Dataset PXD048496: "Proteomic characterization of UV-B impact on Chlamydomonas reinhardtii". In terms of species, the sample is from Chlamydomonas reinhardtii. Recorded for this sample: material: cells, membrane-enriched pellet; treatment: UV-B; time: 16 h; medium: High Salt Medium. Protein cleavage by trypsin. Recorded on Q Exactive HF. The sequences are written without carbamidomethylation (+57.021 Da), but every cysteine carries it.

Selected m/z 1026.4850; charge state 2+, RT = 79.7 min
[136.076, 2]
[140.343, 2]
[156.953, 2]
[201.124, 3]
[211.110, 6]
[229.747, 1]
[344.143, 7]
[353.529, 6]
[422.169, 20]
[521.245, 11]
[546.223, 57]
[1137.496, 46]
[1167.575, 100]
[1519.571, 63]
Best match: VEDAENNLYAAIDLVCDK
Posterior probability: 60%
Measured neutral mass: 2050.955 Da
Peak annotations: y3 = 422.169, y4 = 521.245, y10 = 1167.575, b3 = 344.143, b2-H2O = 211.110, a2 = 201.124, imm(Y) = 136.076